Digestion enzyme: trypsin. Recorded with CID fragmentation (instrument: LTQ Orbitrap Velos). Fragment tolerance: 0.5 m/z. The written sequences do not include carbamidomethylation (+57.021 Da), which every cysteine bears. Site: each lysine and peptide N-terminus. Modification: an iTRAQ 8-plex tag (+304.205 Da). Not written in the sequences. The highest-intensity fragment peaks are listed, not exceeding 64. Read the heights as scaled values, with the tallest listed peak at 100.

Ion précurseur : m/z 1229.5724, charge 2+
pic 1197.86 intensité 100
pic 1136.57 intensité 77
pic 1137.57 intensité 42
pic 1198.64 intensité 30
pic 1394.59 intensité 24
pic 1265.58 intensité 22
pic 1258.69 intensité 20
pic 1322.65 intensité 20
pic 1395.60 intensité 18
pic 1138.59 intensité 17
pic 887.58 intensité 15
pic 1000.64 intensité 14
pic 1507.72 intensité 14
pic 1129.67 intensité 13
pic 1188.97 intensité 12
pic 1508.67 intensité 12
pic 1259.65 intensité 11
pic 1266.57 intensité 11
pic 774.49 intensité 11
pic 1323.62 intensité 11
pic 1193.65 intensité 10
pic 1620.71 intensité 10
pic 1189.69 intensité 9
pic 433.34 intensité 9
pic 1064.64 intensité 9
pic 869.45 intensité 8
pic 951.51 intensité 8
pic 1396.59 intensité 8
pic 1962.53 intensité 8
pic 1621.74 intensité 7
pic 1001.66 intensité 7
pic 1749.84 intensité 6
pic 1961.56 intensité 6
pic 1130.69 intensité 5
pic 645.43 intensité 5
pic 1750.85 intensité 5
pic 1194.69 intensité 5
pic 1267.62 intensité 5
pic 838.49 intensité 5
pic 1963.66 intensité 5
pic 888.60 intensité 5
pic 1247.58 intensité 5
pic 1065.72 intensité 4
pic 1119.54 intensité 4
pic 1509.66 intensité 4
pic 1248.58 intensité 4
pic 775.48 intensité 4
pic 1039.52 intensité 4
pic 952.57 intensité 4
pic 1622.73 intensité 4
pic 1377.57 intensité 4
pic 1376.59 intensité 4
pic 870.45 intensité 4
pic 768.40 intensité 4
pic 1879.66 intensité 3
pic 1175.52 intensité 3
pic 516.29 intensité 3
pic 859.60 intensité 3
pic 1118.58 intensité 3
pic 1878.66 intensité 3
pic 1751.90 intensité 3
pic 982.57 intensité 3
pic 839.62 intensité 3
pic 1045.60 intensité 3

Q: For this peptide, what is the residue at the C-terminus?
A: Arginine, written R.

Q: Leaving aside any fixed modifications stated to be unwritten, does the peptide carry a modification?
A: Yes, namely oxidation on M2.

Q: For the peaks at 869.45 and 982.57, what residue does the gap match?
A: The separation is 113.12, consistent with leucine or isoleucine (L/I) at residue mass 113.08.

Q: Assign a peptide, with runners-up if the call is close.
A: {"QM[+15.9949]EELIEEPGLTCCICR": 0.99}

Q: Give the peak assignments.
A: 433.34 (b(1)+), 768.40 (y(5)+), 838.49 (b(4)+), 839.62 (b(4)+ iso1), 869.45 (y(6)+), 870.45 (y(6)+ iso1), 951.51 (b(5)+), 952.57 (b(5)+ iso1), 982.57 (y(7)+), 1039.52 (y(8)+), 1064.64 (b(6)+), 1065.72 (b(6)+ iso1), 1118.58 (y(9)-H2O+), 1119.54 (y(9)-NH3+), 1136.57 (y(9)+), 1137.57 (y(9)+ iso1), 1175.52 (b(7)-H2O+), 1193.65 (b(7)+), 1194.69 (b(7)+ iso1), 1247.58 (y(10)-H2O+), 1265.58 (y(10)+), 1266.57 (y(10)+ iso1), 1322.65 (b(8)+), 1323.62 (b(8)+ iso1), 1376.59 (y(11)-H2O+), 1377.57 (y(11)-NH3+), 1394.59 (y(11)+), 1395.60 (y(11)+ iso1), 1507.72 (y(12)+), 1508.67 (y(12)+ iso1), 1620.71 (y(13)+), 1621.74 (y(13)+ iso1), 1749.84 (y(14)+), 1750.85 (y(14)+ iso1)

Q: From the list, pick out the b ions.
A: b1, b4, b5, b6, b7 and b8.

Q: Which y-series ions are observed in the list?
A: y5, y6, y7, y8, y9, y10, y11, y12, y13 and y14.

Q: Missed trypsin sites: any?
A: No missed cleavages.

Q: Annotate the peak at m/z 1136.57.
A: At m/z 1136.57: y(9)+, corresponding to the last 9 residues (PGLTCCICR), charge 1+.